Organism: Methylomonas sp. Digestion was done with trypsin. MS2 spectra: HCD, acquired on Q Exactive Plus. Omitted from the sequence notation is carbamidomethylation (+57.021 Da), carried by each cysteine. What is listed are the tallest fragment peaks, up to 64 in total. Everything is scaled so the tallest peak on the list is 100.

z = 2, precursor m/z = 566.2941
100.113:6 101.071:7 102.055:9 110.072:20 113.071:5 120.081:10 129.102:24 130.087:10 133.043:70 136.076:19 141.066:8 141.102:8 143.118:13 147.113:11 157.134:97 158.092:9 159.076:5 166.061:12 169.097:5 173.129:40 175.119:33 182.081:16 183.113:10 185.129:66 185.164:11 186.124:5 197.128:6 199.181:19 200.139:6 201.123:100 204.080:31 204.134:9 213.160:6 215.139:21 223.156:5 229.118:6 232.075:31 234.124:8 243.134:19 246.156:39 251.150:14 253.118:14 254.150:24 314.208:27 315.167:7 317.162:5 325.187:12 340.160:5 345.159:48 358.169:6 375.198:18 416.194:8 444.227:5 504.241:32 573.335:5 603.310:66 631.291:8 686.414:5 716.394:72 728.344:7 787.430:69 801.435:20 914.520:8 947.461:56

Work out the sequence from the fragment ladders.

For the precursor at m/z 566.2941 in charge state 2+, the neutral mass is 1130.574 Da.

y ions read from the C-terminal end; the starting point is water plus a proton (19.018):
y1 175.119: +156.101 = R
y2 246.156: +71.037 = A
y3 375.198: +129.042 = E
y4 504.241: +129.043 = E
y5 603.310: +99.069 = V
y6 716.394: +113.084 = L/I
y7 787.430: +71.036 = A
y8 947.461: +160.031 = C(+57.02)
The whole peptide (MH+) lies 184.12 above the last y ion, matching possibly A + L/I

b series, N-terminal residue first, counted from a proton (1.007):
b2 185.129: +184.122 = possibly A + L/I
b3 345.159: +160.030 = C(+57.02)
b4 416.194: +71.035 = A

Reading, N- to C-terminus: (184.122 Da)CALVEEAR (unresolved stretches are given as masses). L = Leu or Ile.

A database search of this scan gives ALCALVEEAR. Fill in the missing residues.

184.122: AL, 184.121 by calculation
The whole peptide comes to 1130.575 Da, against 1130.574 measured.

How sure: near certain
Labelled peaks: 102.055: imm. E, 133.043: imm. C(cam), 157.134: a2, 158.092: y1-NH3, 175.119: y1, 185.129: b2, 185.164: LV-CO internal, 201.123: VE-CO internal, 204.080: CA-CO internal, 213.160: LV internal, 229.118: VE internal, 232.075: CA internal, 246.156: y2, 317.162: a3, 345.159: b3, 358.169: y3-NH3, 375.198: y3, 416.194: b4, 444.227: CALV internal, 504.241: y4, 603.310: y5, 716.394: y6, 787.430: y7, 947.461: y8